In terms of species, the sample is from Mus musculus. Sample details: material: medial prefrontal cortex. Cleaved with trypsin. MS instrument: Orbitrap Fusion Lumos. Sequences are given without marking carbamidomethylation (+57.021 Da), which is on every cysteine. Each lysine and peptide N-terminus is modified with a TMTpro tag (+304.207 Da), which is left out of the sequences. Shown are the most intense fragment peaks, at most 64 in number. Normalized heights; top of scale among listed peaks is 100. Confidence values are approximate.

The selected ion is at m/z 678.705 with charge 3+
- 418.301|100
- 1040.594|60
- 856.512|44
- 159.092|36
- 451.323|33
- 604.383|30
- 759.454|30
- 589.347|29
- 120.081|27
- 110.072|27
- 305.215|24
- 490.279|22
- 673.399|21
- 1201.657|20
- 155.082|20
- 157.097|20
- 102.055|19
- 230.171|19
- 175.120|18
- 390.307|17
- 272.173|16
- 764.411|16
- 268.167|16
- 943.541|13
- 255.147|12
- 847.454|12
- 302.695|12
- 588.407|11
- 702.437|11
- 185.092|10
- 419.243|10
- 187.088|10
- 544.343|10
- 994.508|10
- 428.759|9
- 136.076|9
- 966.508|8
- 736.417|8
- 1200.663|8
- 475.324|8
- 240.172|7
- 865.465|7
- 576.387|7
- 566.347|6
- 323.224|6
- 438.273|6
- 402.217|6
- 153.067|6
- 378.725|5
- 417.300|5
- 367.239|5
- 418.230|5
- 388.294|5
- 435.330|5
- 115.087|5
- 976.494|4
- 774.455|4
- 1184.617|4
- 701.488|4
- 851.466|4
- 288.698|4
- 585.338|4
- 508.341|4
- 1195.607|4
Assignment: IWCTEPSPGIVAFPR
Match confidence: strong, 90%
Modifications: only the fixed ones
Theoretical neutral mass: 2033.0729 Da
Intensity explained: 71%
Bonds covered: 14 of 14
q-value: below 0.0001
From protein: BDNF/NT-3 growth factors receptor (Ntrk2, P15209)
Position in protein: 43-57
Species: Mus musculus
Peak labels: 102.055 = Imm-E; 120.081 = Imm-F; 155.082 = int. PG; 157.097 = int. PS-CO; 159.092 = Imm-W; 175.120 = y1; 185.092 = int. PS; 255.147 = y2-NH3; 268.167 = int. PGI; 272.173 = y2; 305.215 = intact tag; 367.239 = int. PGIV; 390.307 = a1; 402.217 = y3-NH3; 418.301 = b1; 419.243 = y3; 428.759 = y8(2+); 438.273 = int. PGIVA; 490.279 = y4; 576.387 = a2; 589.347 = y5; 604.383 = b2; 702.437 = y6; 736.417 = a3; 759.454 = y7; 764.411 = b3; 847.454 = b4-H2O; 856.512 = y8; 865.465 = b4; 943.541 = y9; 966.508 = a5; 976.494 = b5-H2O; 994.508 = b5; 1040.594 = y10